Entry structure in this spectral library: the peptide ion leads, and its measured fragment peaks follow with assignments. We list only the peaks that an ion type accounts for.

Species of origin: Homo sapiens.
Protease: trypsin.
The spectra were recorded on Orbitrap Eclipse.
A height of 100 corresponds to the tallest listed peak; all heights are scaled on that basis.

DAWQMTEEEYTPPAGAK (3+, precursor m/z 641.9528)
{159.076, 6} a2
{159.092, 21} imm(W)
{187.071, 5} b2
{201.123, 5} y2-17
{231.098, 4} internal TE
{237.123, 3} internal YT-28
{259.092, 6} internal EE
{265.118, 6} internal YT
{270.661, 17} y6(2+)
{275.171, 4} y3
{315.145, 9} internal WQ
{321.185, 5} y7(2+)
{373.151, 11} b3
{443.261, 13} y5
{501.209, 10} b4
{540.314, 100} y6
{632.250, 9} b5
{703.319, 5} y13-18(2+)
{733.297, 5} b6
{767.348, 6} y14-18(2+)
{786.414, 4} y8-18
{804.425, 26} y8
{844.329, 5} b7-18
{862.338, 4} b7
{915.457, 3} y9-18
{933.467, 9} y9
{991.382, 8} b8
{1062.510, 4} y10
{1102.413, 5} b9-18
{1120.424, 17} b9
Confidence: 99%

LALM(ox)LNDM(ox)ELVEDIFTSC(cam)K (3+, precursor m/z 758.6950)
{157.133, 3} a2
{185.128, 7} b2
{201.123, 5} internal VE-28
{229.118, 6} internal VE
{245.077, 4} internal ED
{261.127, 2} internal LM(ox)
{277.085, 3} internal M(ox)E
{298.212, 5} b3
{307.143, 13} y2
{344.145, 9} internal VED
{358.161, 3} internal EDI
{392.112, 5} internal DM(ox)E
{394.175, 27} y3
{445.248, 14} b4
{457.229, 3} internal LVED
{495.223, 38} y4
{500.226, 3} y8(2+)
{506.155, 4} internal NDM(ox)E
{530.337, 3} a5
{549.760, 5} y9(2+)
{558.332, 8} b5
{624.281, 3} y5-18
{642.291, 66} y5
{672.375, 9} b6
{755.375, 22} y6
{787.401, 12} b7
{870.402, 48} y7
{917.411, 3} b8-17
{934.437, 9} b8
{981.434, 10} y8-18
{999.444, 100} y8
{1045.470, 5} y17(2+)
{1046.456, 7} b9-17
{1063.479, 75} b9
{1080.502, 4} y9-18
{1098.512, 63} y9
{1112.564, 4} b10-64
{1148.568, 3} a10
{1158.551, 3} b10-18
{1159.544, 4} b10-17
{1176.563, 39} b10
{1211.597, 9} y10
{1275.631, 8} b11
{1340.640, 3} y11
{1519.700, 9} b13
Confidence: 99%